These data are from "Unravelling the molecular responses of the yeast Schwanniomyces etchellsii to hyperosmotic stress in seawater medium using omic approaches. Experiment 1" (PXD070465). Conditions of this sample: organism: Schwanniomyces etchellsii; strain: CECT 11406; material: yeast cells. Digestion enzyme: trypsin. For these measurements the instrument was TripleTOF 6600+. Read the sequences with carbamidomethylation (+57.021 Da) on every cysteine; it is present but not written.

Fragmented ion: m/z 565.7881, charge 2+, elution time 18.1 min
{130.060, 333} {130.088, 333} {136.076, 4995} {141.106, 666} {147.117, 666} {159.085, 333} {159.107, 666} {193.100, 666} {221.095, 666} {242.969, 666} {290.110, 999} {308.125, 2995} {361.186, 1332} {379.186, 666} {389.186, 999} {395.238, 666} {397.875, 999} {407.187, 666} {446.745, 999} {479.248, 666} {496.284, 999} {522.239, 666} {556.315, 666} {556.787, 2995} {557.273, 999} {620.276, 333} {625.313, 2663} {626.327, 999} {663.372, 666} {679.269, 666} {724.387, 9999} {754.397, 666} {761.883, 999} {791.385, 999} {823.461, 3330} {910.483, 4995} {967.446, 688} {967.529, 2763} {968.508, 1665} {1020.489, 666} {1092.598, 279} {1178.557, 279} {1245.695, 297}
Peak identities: 724.387 y6; 136.076 Y immonium; 910.483 y8; 823.461 y7; 308.125 b3; 556.787 precursor-H2O++; 625.313 y5; 290.110 b3-H2O; 389.186 b4-H2O; 446.745 y8-H2O++; 496.284 y4; 557.273 precursor-NH3++; 193.100 a2; 221.095 b2; 407.187 b4; 479.248 y4-NH3; 130.088 y1-NH3
Putative peptide: YGSVVETFTK
P(correct): 0.99
Also possible: nothing close
Calculated mass: 1129.5655 Da
Precursor mass error: -3.4 ppm
Cleavages seen: 5 of 9
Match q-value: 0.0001
Measured neutral mass: 1129.562 Da
Residues the ladder does not order: Y1-G2, T7-K10